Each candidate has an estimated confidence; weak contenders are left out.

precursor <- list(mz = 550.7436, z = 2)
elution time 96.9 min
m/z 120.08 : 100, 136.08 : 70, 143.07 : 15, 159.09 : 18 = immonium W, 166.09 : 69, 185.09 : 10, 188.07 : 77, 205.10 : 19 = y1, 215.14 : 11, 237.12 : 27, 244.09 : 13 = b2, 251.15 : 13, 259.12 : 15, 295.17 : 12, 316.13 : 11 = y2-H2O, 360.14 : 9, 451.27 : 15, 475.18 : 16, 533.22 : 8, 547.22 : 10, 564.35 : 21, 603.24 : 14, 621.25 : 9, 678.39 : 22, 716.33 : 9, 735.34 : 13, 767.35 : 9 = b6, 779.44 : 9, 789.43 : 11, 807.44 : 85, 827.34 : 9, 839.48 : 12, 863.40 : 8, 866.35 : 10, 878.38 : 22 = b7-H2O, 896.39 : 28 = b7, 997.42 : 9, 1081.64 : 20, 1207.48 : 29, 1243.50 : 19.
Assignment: QDHLSWEW (fairly high, 90%)
Mods: none | Molecular formula: C51H65N13O15 | Calculated mass: 1099.4723 Da | Precursor error: +0.3 ppm | Measured neutral mass: 1099.473 Da | Residues whose order the peaks leave open: Q1-D2, H3-W6

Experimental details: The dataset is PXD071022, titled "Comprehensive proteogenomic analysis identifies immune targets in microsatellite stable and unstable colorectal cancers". Organism of origin: Homo sapiens. Sample details: material: primary tumor tissue (large intestine); clinical group: colorectal adenocarcinoma; extract: HLA class I peptides (W6/32 immunoprecipitation). There was no protease digestion in this experiment. Run on Orbitrap Ascend.